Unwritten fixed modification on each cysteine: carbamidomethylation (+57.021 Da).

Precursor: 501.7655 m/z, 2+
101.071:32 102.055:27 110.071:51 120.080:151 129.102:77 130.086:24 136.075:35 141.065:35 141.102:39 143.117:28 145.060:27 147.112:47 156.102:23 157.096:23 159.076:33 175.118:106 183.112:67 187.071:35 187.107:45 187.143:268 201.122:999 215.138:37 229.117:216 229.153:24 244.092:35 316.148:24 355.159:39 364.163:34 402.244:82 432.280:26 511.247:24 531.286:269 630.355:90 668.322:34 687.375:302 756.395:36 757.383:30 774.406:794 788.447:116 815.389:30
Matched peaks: 102.055 E immonium, 129.102 internal GV-28, 145.060 internal SG, 157.096 internal GV, 175.118 y1, 201.122 a2, 229.117 b2, 244.092 internal EN, 316.148 b3, 355.159 b4-18, 402.244 y3, 531.286 y4, 630.355 y5, 687.375 y6, 756.395 y7-18, 757.383 y7-17, 774.406 y7
Match: DLSGVENLR
Match confidence: 0.99
Mods: none | Elemental formula: C41H71N13O16 | Precursor error: +2.3 ppm | Share of listed intensity explained: 72% | Bonds covered: 6 of 8 | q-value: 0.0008 | Neutral mass: 1001.516 Da | Residues whose order the peaks leave open: D1-L2, N7-L8

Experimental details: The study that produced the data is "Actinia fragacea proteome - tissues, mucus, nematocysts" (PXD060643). Species of origin: Actinia fragacea. Conditions of this sample: extract: SDT buffer protein extract, trypsin digest. The digest was prepared with trypsin. Measurements were performed with Q Exactive HF as the instrument.